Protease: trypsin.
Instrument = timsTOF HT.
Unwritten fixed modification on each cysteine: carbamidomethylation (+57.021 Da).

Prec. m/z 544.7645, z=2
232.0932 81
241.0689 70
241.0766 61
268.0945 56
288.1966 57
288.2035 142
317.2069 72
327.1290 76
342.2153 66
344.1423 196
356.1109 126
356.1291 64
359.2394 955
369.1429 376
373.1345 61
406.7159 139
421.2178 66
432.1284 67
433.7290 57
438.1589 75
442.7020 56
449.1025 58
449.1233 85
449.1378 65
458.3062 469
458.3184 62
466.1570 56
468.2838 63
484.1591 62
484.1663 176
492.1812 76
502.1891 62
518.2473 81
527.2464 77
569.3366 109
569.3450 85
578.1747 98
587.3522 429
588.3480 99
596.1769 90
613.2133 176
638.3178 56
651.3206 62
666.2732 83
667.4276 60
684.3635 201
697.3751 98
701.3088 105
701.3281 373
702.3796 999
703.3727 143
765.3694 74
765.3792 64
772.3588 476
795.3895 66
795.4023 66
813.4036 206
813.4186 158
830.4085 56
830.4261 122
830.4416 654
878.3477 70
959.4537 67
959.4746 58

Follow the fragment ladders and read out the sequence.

Neutral precursor mass: 1087.514 Da, from m/z 544.7645 at charge 2+.

Here is the y series, read from the C-terminus and starting from water plus a proton (19.018):
y2 288.2035: +269.1857 = a gap that could be L/I + R
y3 359.2394: +71.0359 = A
y4 458.3062: +99.0668 = V
y5 587.3522: +129.0460 = E
y6 702.3796: +115.0274 = D
y7 830.4416: +128.0620 = Q
y8 959.4746: +129.0330 = E
Final y -> MH+: 129.05 = E

Putting the steps together: EEQDEVA[269.1857]. This is not a full sequence.

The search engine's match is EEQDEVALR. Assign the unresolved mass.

The gap of 269.1857 is LR, calculated 269.185.
The whole peptide comes to 1087.515 Da, against 1087.514 measured.

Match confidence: 0.99
Labelled peaks:
| m/z | ion |
|---|---|
| 288.2035 | y2 |
| 359.2394 | y3 |
| 458.3062 | y4 |
| 587.3522 | y5 |
| 702.3796 | y6 |
| 830.4416 | y7 |
| 959.4746 | y8 |
| 342.2153 | y3-17 |
| 569.3366 | y5-18 |
| 684.3635 | y6-18 |
| 813.4036 | y7-17 |
| 406.7159 | y7-18^2 |
| 369.1429 | b3-18 |
| 484.1663 | b4-18 |
| 613.2133 | b5-18 |
| 373.1345 | int EQD |